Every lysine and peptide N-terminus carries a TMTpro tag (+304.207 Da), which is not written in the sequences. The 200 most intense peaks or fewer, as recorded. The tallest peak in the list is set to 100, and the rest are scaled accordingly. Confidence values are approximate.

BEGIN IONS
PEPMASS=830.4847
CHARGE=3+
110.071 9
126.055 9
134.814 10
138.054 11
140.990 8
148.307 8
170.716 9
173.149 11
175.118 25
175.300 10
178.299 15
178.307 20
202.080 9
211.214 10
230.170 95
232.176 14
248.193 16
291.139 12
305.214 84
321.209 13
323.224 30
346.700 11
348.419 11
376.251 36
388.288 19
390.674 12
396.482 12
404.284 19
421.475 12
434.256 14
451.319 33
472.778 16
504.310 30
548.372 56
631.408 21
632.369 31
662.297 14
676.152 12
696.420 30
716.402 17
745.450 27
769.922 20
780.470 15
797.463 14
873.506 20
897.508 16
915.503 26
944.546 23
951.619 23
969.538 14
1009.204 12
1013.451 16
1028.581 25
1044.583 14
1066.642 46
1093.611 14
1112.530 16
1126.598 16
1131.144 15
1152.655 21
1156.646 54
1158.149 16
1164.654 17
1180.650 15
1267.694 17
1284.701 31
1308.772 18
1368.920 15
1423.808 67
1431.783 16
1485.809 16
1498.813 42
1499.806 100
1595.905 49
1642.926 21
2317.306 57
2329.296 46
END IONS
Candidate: VKDDDRITLEGSTK, 98%
PTMs: only the fixed ones
Calculated monoisotopic mass: 2488.4319 Da
Precursor error: +0.2 ppm
Backbone bonds with an ion: 7 of 13
Protein match: Sodium channel regulatory subunit beta-4 (Scn4b, Q7M729)
Species: Mus musculus
Measured neutral mass: 2488.432 Da
Residues whose order the peaks leave open: K2-D3, R6-E10, G11-S12
Assignments:
451.32  y(1) +K
696.42  y(4) +GST
1308.77  y(9)
1423.81  y(10) +D
769.92  y(11)++ +D
404.28  b(1) +V
951.62  b(3) +KD
1066.64  b(4) +D
897.51  b(10)++
969.54  b(12)++ +GS
1164.65  b(5)-NH3
305.21  whole tag

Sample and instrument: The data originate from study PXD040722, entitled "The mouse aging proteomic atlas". The origin of the sample is Mus musculus. Sample details: strain: C57BL/6J; genotype: wild type; mixed in run: ages 6, 15, 24 and 30 months. Enzyme: trypsin. Source instrument: Orbitrap Fusion Lumos.